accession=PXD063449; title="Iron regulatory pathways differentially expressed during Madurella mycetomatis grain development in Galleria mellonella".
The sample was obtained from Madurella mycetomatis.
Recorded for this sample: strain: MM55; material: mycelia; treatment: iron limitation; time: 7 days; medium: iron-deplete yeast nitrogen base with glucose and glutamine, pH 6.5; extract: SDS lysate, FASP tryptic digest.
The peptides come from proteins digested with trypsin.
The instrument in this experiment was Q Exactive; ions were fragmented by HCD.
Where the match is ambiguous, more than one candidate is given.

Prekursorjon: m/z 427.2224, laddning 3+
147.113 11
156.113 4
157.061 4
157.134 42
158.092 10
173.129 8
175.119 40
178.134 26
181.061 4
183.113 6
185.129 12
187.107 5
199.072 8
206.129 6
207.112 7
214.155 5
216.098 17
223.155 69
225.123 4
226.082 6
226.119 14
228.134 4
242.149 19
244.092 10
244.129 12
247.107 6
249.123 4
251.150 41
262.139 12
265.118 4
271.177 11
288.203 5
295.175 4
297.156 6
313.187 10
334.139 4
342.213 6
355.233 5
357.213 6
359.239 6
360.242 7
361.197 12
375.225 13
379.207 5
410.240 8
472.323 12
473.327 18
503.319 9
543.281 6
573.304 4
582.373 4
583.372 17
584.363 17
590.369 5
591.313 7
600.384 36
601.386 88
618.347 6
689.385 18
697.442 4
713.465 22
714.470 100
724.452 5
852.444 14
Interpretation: ALNEYADKLDK, 99%
PTMs: none
Calculated monoisotopic mass: 1278.6456 Da
Bond coverage: 8 of 10
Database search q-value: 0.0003
Protein's organism: Madurella mycetomatis
Identified fragments: 147.113 [y1] | 157.134 [a2] | 185.129 [b2] | 244.129 [y2-H2O] | 262.139 [y2] | 271.177 [a3] | 357.213 [y3-H2O] | 375.225 [y3] | 503.319 [y4] | 618.347 [y5] | 689.385 [y6] | 852.444 [y7]